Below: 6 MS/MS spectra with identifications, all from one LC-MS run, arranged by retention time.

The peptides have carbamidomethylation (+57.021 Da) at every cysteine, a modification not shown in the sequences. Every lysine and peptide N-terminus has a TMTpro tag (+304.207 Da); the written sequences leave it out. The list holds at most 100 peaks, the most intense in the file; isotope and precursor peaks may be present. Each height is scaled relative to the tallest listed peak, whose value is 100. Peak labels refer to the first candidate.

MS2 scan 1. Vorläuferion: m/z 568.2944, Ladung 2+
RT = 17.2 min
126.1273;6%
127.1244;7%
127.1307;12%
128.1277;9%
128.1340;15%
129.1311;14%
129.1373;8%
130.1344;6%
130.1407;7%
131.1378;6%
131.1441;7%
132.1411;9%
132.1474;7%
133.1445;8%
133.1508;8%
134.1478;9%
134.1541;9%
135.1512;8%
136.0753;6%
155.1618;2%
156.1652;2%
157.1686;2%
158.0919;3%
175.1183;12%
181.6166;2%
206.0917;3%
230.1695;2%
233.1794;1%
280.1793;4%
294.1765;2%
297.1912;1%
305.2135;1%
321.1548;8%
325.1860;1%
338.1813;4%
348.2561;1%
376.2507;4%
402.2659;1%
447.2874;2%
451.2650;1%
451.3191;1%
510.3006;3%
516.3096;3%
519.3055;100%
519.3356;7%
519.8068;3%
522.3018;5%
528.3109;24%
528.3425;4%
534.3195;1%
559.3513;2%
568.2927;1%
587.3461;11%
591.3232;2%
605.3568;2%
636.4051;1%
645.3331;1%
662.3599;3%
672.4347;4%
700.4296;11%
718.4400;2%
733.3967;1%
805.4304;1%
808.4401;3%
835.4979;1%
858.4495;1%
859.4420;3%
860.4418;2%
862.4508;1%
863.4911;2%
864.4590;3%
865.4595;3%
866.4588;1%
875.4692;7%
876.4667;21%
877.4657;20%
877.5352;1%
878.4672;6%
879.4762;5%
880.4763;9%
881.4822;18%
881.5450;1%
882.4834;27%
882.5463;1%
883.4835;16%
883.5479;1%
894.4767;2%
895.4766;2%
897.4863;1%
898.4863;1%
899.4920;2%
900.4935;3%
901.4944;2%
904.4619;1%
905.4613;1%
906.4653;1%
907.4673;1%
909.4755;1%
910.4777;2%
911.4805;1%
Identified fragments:
175.1183 → y1
338.1813 → y2
451.2650 → y3
522.3018 → y4
376.2507 → b1
447.2874 → b2
158.0919 → y1-NH3
321.1548 → y2-NH3
591.3232 → y5-H3PO4
662.3599 → y6-H3PO4
516.3096 → b3-H3PO4
587.3461 → b4-H3PO4
700.4296 → b5-H3PO4
863.4911 → b6-H3PO4
348.2561 → a1
519.3055 → precursor-H3PO4(2+)
568.2927 → precursor(2+)
136.0753 → imm Y
305.2135 → tag ion
126.1273 → reporter
127.1244 → reporter
127.1307 → reporter
128.1277 → reporter
128.1340 → reporter
129.1311 → reporter
129.1373 → reporter
130.1344 → reporter
130.1407 → reporter
131.1378 → reporter
131.1441 → reporter
132.1411 → reporter
132.1474 → reporter
133.1445 → reporter
133.1508 → reporter
134.1478 → reporter
134.1541 → reporter
135.1512 → reporter
519.8068 → precursor-H3PO4(2+)+i
Best match: AAS(+79.97)AIYR
Assignment confidence: 99%
Modifications: phosphorylation on S3 | Matched intensity: 57% | Taxon: Homo sapiens | Neutral mass: 1134.574 Da

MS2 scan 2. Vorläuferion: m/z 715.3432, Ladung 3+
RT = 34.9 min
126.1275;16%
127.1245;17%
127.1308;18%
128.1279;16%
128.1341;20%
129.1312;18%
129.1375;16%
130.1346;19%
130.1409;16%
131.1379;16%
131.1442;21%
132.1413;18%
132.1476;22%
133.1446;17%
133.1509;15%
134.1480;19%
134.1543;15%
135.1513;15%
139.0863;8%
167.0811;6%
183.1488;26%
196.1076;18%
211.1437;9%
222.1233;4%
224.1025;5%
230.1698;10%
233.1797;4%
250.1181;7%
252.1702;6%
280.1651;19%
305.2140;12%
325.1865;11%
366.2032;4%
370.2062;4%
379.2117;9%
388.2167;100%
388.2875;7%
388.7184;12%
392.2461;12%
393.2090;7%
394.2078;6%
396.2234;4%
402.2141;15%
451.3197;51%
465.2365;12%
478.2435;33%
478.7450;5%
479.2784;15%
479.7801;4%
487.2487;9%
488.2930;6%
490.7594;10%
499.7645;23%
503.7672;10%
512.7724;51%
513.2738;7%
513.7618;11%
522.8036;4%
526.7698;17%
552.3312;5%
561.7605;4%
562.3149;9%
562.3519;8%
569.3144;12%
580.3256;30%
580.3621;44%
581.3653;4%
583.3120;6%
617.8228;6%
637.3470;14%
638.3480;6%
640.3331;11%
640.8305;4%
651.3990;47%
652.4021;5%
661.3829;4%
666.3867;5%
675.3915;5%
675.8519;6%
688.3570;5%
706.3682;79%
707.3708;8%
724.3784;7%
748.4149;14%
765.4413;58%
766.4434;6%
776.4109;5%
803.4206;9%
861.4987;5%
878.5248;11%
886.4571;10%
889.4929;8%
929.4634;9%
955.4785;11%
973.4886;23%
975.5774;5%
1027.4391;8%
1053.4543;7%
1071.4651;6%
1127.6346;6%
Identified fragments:
451.3197 → y1
580.3621 → y2
651.3990 → y3
765.4413 → y4
878.5248 → y5
975.5774 → y6
488.2930 → y6(2+)
392.2461 → b1
479.2784 → b2
580.3256 → b3
637.3470 → b4
562.3519 → y2-H2O
748.4149 → y4-NH3
861.4987 → y5-NH3
522.8036 → y7-H3PO4(2+)
562.3149 → b3-H2O
706.3682 → b5-H3PO4
803.4206 → b6-H3PO4
1071.4651 → b8-H3PO4
552.3312 → a3
325.1865 → int PLN
396.2234 → int PLNA
305.2140 → tag ion
126.1275 → reporter
127.1245 → reporter
127.1308 → reporter
128.1279 → reporter
128.1341 → reporter
129.1312 → reporter
129.1375 → reporter
130.1346 → reporter
130.1409 → reporter
131.1379 → reporter
131.1442 → reporter
132.1413 → reporter
132.1476 → reporter
133.1446 → reporter
133.1509 → reporter
134.1480 → reporter
134.1543 → reporter
135.1513 → reporter
581.3653 → y2+i
638.3480 → b4+i
652.4021 → y3+i
707.3708 → b5-H3PO4+i
766.4434 → y4+i
Best match: SSTGS(+79.97)PTS(+79.97)PLNAEK
Assignment confidence: 95%
Modifications: phosphorylation on S5 and phosphorylation on S8 | Matched intensity: 55% | Taxon: Homo sapiens | Neutral mass: 2143.008 Da

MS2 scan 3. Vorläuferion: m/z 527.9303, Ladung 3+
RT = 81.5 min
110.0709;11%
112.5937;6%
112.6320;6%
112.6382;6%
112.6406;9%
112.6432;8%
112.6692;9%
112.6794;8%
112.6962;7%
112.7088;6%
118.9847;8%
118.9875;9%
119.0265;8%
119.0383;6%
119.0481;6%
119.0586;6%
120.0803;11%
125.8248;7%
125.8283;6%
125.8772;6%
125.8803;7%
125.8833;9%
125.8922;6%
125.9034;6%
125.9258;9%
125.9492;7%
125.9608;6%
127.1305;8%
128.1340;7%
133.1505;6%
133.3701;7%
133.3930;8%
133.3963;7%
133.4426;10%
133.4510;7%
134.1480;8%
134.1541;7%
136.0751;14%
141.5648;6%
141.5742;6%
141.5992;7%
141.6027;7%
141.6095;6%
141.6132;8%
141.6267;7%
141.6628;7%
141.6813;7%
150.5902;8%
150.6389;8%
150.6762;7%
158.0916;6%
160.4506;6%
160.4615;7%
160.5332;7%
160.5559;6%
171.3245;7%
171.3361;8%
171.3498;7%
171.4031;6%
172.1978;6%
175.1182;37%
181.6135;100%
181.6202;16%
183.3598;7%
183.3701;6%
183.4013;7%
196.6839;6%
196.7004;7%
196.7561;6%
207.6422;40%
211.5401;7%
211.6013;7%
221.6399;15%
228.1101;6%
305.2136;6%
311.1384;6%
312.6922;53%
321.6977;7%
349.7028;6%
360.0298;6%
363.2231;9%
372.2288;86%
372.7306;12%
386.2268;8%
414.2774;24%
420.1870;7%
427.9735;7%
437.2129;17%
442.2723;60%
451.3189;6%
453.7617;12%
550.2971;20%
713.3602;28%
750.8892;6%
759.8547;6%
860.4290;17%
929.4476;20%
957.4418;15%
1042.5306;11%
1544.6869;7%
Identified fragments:
175.1182 → y1
437.2129 → y3
550.2971 → y4
713.3602 → y5
860.4290 → y6
442.2723 → b1
221.6399 → b1(2+)
158.0916 → y1-NH3
420.1870 → y3-NH3
929.4476 → y7-H3PO4
1042.5306 → y8-H3PO4
312.6922 → b3-H3PO4(2+)
386.2268 → b4-H3PO4(2+)
414.2774 → a1
110.0709 → imm H
120.0803 → imm F
136.0751 → imm Y
305.2136 → tag ion
127.1305 → reporter
128.1340 → reporter
133.1505 → reporter
134.1480 → reporter
134.1541 → reporter
Best match: HLS(+79.97)FYIFDR
Assignment confidence: 99%
Modifications: phosphorylation on S3 | Matched intensity: 34% | Taxon: Homo sapiens | Neutral mass: 1580.769 Da

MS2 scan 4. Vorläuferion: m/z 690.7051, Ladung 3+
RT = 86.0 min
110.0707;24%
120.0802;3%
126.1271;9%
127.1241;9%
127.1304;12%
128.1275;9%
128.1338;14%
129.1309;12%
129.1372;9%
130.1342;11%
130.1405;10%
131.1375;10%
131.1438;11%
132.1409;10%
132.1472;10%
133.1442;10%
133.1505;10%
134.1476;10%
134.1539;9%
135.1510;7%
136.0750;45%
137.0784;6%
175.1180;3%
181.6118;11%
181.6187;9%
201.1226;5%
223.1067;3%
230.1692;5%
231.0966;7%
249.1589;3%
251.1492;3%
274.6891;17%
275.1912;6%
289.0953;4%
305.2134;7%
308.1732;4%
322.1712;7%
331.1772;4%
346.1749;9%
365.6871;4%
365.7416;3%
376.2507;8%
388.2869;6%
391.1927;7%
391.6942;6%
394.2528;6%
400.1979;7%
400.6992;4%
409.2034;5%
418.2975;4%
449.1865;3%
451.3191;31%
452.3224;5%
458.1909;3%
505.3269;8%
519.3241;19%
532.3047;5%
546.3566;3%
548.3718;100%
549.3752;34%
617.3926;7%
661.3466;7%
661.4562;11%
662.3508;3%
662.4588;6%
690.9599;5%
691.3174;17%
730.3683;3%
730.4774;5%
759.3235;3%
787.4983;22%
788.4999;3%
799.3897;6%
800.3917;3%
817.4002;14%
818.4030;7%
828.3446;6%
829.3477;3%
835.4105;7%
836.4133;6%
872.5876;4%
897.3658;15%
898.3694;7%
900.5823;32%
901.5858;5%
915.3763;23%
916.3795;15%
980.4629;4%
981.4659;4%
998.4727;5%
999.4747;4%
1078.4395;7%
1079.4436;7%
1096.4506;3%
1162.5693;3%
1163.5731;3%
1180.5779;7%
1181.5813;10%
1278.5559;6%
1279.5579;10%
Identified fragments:
451.3191 → y1
548.3718 → y2
274.6891 → y2(2+)
661.4562 → y3
376.2507 → b1
759.3235 → b4
1096.4506 → b7
532.3047 → b3-H3PO4
661.3466 → b4-H3PO4
828.3446 → b5-H2O
835.4105 → b6-H3PO4
915.3763 → b6-H2O
998.4727 → b7-H3PO4
1078.4395 → b7-H2O
1278.5559 → b9-H2O
201.1226 → int LS
136.0750 → imm Y
305.2134 → tag ion
126.1271 → reporter
127.1241 → reporter
127.1304 → reporter
128.1275 → reporter
128.1338 → reporter
129.1309 → reporter
129.1372 → reporter
130.1342 → reporter
130.1405 → reporter
131.1375 → reporter
131.1438 → reporter
132.1409 → reporter
132.1472 → reporter
133.1442 → reporter
133.1505 → reporter
134.1476 → reporter
134.1539 → reporter
135.1510 → reporter
137.0784 → imm Y+i
275.1912 → y2(2+)+i
452.3224 → y1+i
549.3752 → y2+i
662.3508 → b4-H3PO4+i
662.4588 → y3+i
829.3477 → b5-H2O+i
836.4133 → b6-H3PO4+i
916.3795 → b6-H2O+i
999.4747 → b7-H3PO4+i
1079.4436 → b7-H2O+i
1279.5579 → b9-H2O+i
Best match: ASS(+79.97)ESSYLSILPK
Assignment confidence: 95%
Modifications: phosphorylation on S3 | Matched intensity: 61% | Taxon: Homo sapiens | Neutral mass: 2069.093 Da

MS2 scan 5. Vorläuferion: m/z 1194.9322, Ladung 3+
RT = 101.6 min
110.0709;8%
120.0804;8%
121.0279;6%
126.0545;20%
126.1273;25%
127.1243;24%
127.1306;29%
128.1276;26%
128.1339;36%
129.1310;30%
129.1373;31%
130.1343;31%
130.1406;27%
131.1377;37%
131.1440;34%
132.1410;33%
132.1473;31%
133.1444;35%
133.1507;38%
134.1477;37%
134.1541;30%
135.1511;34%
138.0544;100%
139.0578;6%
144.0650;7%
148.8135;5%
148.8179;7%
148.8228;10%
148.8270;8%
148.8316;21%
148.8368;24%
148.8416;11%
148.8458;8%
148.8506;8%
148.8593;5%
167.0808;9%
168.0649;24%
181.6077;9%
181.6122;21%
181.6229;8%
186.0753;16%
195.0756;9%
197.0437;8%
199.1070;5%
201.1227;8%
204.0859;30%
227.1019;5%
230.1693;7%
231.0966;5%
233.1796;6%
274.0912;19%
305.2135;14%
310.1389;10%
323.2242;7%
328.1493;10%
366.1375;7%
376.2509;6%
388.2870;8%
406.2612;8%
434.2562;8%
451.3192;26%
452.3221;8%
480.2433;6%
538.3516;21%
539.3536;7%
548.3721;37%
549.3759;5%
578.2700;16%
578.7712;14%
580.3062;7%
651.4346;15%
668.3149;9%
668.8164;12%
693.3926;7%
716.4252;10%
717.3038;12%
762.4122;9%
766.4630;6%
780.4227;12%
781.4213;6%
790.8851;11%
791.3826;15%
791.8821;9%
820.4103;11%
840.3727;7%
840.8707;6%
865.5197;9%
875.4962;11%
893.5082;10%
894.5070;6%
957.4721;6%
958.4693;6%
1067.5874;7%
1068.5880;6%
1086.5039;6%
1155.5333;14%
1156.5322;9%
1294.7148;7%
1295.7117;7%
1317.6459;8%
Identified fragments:
451.3192 → y1
538.3516 → y2
651.4346 → y3
766.4630 → y4
1067.5874 → y7
1294.7148 → y9
434.2562 → b1
820.4103 → b5
957.4721 → b6
1086.5039 → b7
1155.5333 → b8-H3PO4
578.2700 → b8-H3PO4(2+)
717.3038 → b10-H2O(2+)
790.8851 → b12-H3PO4(2+)
406.2612 → a1
310.1389 → int PET-H2O
328.1493 → int PET
110.0709 → imm H
305.2135 → tag ion
126.1273 → reporter
127.1243 → reporter
127.1306 → reporter
128.1276 → reporter
128.1339 → reporter
129.1310 → reporter
129.1373 → reporter
130.1343 → reporter
130.1406 → reporter
131.1377 → reporter
131.1440 → reporter
132.1410 → reporter
132.1473 → reporter
133.1444 → reporter
133.1507 → reporter
134.1477 → reporter
134.1541 → reporter
135.1511 → reporter
452.3221 → y1+i
539.3536 → y2+i
578.7712 → b8-H3PO4(2+)+i
791.3826 → b12-H3PO4(2+)+i
791.8821 → b12-H3PO4(2+)+2i
958.4693 → b6+i
1068.5880 → y7+i
1156.5322 → b8-H3PO4+i
1295.7117 → y9+i
Best match: ENQGSHES(+79.97)PTLNPETVAINLSDVDLSK
Assignment confidence: 98%
Modifications: phosphorylation on S8 | Matched intensity: 57% | Taxon: Homo sapiens | Neutral mass: 3581.775 Da

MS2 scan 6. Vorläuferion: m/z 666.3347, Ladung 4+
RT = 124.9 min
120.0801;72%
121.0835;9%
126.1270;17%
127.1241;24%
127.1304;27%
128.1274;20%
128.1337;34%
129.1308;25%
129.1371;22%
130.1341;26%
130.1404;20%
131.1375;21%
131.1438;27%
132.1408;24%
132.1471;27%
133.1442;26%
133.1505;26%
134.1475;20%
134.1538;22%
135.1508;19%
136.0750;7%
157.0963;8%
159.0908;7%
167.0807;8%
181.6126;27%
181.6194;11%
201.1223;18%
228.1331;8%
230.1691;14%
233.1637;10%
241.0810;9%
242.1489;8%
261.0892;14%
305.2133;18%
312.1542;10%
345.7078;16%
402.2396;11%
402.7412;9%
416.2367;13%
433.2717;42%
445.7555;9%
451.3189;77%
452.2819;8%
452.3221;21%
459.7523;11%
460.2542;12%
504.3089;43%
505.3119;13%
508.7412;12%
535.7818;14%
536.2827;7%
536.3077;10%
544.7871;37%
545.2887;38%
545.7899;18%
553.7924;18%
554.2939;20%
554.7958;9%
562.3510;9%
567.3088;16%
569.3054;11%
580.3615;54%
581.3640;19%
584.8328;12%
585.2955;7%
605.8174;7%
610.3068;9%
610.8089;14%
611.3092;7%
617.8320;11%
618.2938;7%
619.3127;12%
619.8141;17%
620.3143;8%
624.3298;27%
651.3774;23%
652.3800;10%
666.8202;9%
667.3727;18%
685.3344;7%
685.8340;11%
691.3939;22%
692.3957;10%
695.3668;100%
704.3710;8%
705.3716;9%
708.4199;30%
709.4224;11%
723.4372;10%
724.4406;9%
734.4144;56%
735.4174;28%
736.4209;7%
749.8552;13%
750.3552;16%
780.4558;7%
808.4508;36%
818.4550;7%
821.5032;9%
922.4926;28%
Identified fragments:
451.3189 → y1
580.3615 → y2
708.4199 → y3
821.5032 → y4
433.2717 → b1
504.3089 → b2
651.3774 → b3
562.3510 → y2-H2O
691.3939 → y3-NH3
345.7078 → y3-H2O(2+)
734.4144 → b4-H3PO4
120.0801 → imm F
305.2133 → tag ion
126.1270 → reporter
127.1241 → reporter
127.1304 → reporter
128.1274 → reporter
128.1337 → reporter
129.1308 → reporter
129.1371 → reporter
130.1341 → reporter
130.1404 → reporter
131.1375 → reporter
131.1438 → reporter
132.1408 → reporter
132.1471 → reporter
133.1442 → reporter
133.1505 → reporter
134.1475 → reporter
134.1538 → reporter
135.1508 → reporter
121.0835 → imm F+i
452.3221 → y1+i
505.3119 → b2+i
581.3640 → y2+i
652.3800 → b3+i
692.3957 → y3-NH3+i
709.4224 → y3+i
735.4174 → b4-H3PO4+i
736.4209 → b4-H3PO4+2i
Best match: QAFT(+79.97)PSSTMMEVFLQEK
Assignment confidence: 99%
Modifications: phosphorylation on T4 | Matched intensity: 54% | Taxon: Homo sapiens | Neutral mass: 2661.310 Da

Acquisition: The specimen is from Homo sapiens. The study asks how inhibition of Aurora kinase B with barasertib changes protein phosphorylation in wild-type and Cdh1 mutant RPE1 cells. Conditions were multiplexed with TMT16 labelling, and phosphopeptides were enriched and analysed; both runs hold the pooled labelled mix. The sample: strain: RPE1; material: cells; tmt mix: wild type and Cdh1 mutant, barasertib and untreated. For digestion, trypsin was used. Instrument used: Orbitrap Eclipse. Fragmentation used: HCD.